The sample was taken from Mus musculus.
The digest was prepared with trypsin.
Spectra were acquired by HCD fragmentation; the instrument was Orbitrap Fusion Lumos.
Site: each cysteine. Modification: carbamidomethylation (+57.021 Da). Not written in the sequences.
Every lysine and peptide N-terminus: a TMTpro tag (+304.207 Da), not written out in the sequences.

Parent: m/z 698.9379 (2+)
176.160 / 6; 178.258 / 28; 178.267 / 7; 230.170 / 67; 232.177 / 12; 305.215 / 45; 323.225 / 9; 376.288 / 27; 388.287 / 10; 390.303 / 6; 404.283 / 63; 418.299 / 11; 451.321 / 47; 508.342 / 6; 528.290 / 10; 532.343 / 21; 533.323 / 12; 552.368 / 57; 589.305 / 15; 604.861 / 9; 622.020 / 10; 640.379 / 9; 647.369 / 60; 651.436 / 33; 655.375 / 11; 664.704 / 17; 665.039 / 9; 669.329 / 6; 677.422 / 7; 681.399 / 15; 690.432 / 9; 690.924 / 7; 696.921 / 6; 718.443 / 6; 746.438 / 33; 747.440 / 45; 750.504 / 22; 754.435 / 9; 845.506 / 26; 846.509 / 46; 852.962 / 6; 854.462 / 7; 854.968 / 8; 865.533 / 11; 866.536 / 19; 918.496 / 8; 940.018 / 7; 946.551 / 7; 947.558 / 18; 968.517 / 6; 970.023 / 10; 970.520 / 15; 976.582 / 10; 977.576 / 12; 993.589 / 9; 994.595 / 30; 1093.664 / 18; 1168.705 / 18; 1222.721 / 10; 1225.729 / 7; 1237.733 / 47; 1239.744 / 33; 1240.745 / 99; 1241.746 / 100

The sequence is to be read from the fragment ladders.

At charge 2+, a precursor m/z of 698.9379 gives a neutral mass of 1395.861 Da.

y series | from C-terminus | start H2O + H+ (19.018):
y1 451.321: +432.303 = K(+304.21)
y2 552.368: +101.047 = T
y3 651.436: +99.068 = V
y4 750.504: +99.068 = V
y5 865.533: +115.029 = D
y6 993.589: +128.056 = Q
Beyond the last y ion, up to the whole peptide (MH+): 403.28 = V with the terminal +304.21

b ions in order from the N-terminus, measured from a proton (1.007):
b1 404.283: +403.276 = V with the terminal +304.21
b2 532.343: +128.060 = Q
b3 647.369: +115.026 = D
b4 746.438: +99.069 = V
b5 845.506: +99.068 = V
b6 946.551: +101.045 = T
Delta mass, final b ion to full peptide (MH+ minus water): 432.31 = K(+304.21)

Peptide match VQDVVTK; calc. mass 1395.858 Da.

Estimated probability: 99%
Ions assigned: [(451.321, "y1"), (552.368, "y2"), (651.436, "y3"), (750.504, "y4"), (865.533, "y5"), (993.589, "y6"), (404.283, "b1"), (532.343, "b2"), (647.369, "b3"), (746.438, "b4"), (845.506, "b5"), (946.551, "b6"), (376.288, "a1"), (718.443, "a4"), (305.215, "whole tag")]